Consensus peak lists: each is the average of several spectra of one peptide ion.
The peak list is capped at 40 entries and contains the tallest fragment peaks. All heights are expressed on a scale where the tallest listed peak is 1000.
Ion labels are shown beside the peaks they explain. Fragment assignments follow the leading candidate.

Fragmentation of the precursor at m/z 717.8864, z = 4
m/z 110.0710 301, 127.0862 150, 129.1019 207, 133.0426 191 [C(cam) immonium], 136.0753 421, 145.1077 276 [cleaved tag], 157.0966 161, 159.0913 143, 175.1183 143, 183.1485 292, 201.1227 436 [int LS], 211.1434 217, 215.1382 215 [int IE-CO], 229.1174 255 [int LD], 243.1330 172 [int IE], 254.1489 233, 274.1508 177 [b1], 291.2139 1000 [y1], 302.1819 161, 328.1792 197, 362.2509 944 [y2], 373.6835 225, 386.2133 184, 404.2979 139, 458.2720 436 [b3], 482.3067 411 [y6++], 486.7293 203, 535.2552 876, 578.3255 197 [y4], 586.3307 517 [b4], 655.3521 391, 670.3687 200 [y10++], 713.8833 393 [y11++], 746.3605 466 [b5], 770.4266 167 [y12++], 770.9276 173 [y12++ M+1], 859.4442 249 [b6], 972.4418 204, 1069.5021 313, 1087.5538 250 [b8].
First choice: [iTRAQ4plex]-EIAQC[Carbamidomethyl]LLDIELSSSSDIK[iTRAQ4plex]TDAK[iTRAQ4plex]
P(correct): 0.99
Could also be: -
Modifications: an iTRAQ 4-plex tag on the N-terminus, carbamidomethylation on C5, an iTRAQ 4-plex tag on K18 and an iTRAQ 4-plex tag on K22 | Elemental formula: C114[13C]9H210N29[15N]3O43S | Calculated mass: 2867.5163 Da | Bonds covered: 13 of 21

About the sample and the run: This sample is of Plasmodium falciparum origin. Acquired with HCD fragmentation.